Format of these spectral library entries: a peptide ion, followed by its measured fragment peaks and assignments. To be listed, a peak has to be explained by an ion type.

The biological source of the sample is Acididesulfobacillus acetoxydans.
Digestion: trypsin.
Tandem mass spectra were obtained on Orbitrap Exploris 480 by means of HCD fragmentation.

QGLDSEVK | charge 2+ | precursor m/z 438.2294
101.072	219	a1
102.056	163	imm E
129.103	999	y1-H2O
130.087	562	y1-NH3
147.114	942	y1
158.094	106	a2
169.063	81	b2-NH3
246.183	407	y2
282.146	82	b3-NH3
396.191	110	b4-H2O
397.176	143	b4-NH3
429.220	787	prec-H2O++
462.260	499	y4
483.223	156	b5-H2O
484.210	109	b5-NH3
559.276	159	y5-H2O
577.285	884	y5
612.266	420	b6-H2O
711.342	92	b7-H2O
Reliability: near certain

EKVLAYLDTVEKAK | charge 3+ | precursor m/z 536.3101
129.103	609	y1-H2O
136.076	614	imm Y
147.114	75	y1
185.165	121	internal VL-CO
201.125	61	y2-NH3
207.114	89	internal AY-CO
213.161	123	internal VL
218.152	92	y2
229.119	112	internal LD
235.109	80	internal AY
240.135	429	b2-H2O
258.147	136	b2
284.198	115	internal VLA
311.172	59	internal EKA-H2O
329.186	65	internal EKA
338.207	84	y6++
339.207	122	b3-H2O
346.248	154	y3
348.193	101	internal LAY
357.215	145	b3
392.183	59	internal YLD
395.723	66	y7++
445.194	61	internal DTVE
457.276	96	y4-H2O
475.291	397	y4
523.326	269	b5-H2O
524.316	93	b5-NH3
530.304	183	prec-H2O+++
533.797	113	y9++
541.340	128	b5
569.312	161	y10++
574.359	339	y5
625.856	165	y11++
675.404	546	y6
686.390	350	b6-H2O
704.400	286	b6
772.421	148	y7-H2O
790.435	999	y7
885.510	86	y8-H2O
903.520	287	y8
932.517	65	b8
1066.586	137	y9
1137.618	141	y10
Reliability: near certain